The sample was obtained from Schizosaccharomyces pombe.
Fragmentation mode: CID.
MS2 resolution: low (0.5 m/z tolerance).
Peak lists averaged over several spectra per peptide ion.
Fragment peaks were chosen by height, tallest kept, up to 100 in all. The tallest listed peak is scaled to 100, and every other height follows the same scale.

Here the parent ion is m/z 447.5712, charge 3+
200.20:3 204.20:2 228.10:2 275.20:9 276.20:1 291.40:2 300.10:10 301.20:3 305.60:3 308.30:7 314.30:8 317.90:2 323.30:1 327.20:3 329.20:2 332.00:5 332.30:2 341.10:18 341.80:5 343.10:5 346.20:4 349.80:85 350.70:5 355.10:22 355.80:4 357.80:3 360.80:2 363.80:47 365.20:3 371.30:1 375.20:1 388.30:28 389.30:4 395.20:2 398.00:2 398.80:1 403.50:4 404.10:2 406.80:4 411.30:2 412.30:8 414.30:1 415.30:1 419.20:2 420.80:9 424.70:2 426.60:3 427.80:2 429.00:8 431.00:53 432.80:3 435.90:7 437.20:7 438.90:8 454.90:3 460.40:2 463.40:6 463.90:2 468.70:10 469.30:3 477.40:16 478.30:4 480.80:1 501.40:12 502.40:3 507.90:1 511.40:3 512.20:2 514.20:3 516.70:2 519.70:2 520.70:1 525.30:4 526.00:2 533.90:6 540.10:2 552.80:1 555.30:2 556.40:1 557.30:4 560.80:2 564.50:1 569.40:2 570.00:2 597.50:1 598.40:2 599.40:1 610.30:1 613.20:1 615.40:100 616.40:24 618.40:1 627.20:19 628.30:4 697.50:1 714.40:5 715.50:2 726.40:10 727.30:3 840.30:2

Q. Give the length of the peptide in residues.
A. 12 amino acid residues.

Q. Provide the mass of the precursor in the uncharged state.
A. 1339.692 Da = 3 × (m/z − 1.00728).

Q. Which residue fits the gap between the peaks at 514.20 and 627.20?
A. With a residue mass of 113.08, leucine or isoleucine (L/I) matches the gap of 113.00.

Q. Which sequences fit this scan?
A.
  DM(+15.99)HNLVNILAGK 99%

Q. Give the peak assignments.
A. 275.20 is y3+, 388.30 is y4+, 501.40 is y5+, 615.40 is y6+, 308.30 is y6++, 714.40 is y7+, 357.80 is y7++, 514.20 is b4+, 627.20 is b5+, 726.40 is b6+, 363.80 is b6++, 840.30 is b7+, 420.80 is b7++, 477.40 is b8++, 533.90 is b9++, 569.40 is b10++, 468.70 is b8-NH3++ or b8-H2O++, 389.30 is y4+ iso1, 502.40 is y5+ iso1, 616.40 is y6+ iso1, 628.30 is b5+ iso1, 715.50 is y7+ iso1, 727.30 is b6+ iso1

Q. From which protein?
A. ATP-dependent 6-phosphofructokinase (pfk1, O42938), residues 927 to 938.

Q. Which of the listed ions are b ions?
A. b4, b5, b6, b7, b8, b9 and b10.